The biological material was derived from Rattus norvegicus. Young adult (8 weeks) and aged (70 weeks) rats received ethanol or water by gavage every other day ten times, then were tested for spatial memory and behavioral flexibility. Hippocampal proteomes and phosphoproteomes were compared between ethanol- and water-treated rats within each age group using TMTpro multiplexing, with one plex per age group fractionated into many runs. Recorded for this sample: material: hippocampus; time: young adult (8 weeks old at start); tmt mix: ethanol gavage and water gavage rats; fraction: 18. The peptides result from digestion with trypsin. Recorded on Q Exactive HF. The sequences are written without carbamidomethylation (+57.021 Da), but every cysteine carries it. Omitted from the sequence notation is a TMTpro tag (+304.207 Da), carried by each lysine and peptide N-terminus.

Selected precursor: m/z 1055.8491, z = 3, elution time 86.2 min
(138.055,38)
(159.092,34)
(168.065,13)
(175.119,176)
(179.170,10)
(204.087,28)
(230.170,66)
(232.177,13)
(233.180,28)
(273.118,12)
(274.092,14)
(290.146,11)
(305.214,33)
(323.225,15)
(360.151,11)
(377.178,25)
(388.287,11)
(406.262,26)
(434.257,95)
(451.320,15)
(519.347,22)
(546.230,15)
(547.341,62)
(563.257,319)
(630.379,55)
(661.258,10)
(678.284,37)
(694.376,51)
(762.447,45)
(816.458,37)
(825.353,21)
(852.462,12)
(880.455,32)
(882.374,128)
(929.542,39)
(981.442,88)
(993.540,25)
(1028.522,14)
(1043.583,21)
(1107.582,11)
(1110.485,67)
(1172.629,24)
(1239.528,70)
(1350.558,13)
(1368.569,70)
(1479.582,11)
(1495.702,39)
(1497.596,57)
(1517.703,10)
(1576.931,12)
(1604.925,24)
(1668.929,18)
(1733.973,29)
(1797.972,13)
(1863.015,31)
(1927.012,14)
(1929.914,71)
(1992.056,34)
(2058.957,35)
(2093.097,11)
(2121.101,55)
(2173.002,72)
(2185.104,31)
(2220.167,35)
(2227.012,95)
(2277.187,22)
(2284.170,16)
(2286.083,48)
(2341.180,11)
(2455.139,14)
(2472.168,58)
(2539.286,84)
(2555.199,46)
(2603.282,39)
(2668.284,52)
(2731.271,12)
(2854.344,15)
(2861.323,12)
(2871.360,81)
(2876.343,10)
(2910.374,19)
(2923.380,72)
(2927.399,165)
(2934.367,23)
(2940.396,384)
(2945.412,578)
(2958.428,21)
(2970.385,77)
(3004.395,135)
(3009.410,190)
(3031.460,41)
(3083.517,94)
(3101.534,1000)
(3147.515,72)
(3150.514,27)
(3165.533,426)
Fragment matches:
175.119	y1
290.146	y2
377.178	y3
563.257	y4
678.284	y5
825.353	y6
882.374	y7
981.442	y8
1110.485	y9
1239.528	y10
1368.569	y11
1929.914	y13
2058.957	y14
2173.002	y15
2286.083	y16
2472.168	y17
434.257	b1
547.341	b2
694.376	b3
880.455	b4
993.540	b5
1107.582	b6
1668.929	b8
1797.972	b9
1927.012	b10
1028.522	b11(2+)
2185.104	b12
2284.170	b13
2341.180	b14
2603.282	b16
273.118	y2-NH3
360.151	y3-NH3
546.230	y4-NH3
661.258	y5-NH3
1350.558	y11-H2O
2455.139	y17-NH3
2555.199	y18-CH4SO
2668.284	y19-CH4SO
630.379	b3-CH4SO
816.458	b4-CH4SO
929.542	b5-CH4SO
1043.583	b6-CH4SO
1172.629	b7-CH4SO
1604.925	b8-CH4SO
1733.973	b9-CH4SO
1863.015	b10-CH4SO
1992.056	b11-CH4SO
2121.101	b12-CH4SO
2220.167	b13-CH4SO
2277.187	b14-CH4SO
2539.286	b16-CH4SO
406.262	a1
519.347	a2
852.462	a4
3165.533	prec
159.092	immonium W
305.214	tag ion
Possible sequences:
1) ELM[Oxidation]WLNEKEEEEVGFDWSDR (99%)
Modified residues: oxidation on M3
Molecular formula: C128[13C]14H211N29[15N]4O46S
Calculated mass: 3164.5258 Da
Mass error: -0.1 ppm
Explained intensity: 45%
Bonds covered: 19 of 19
Protein: Plectin (Plec, P30427)
Position in protein: 768-787
Taxon: Rattus norvegicus
Stretches of unproven order: none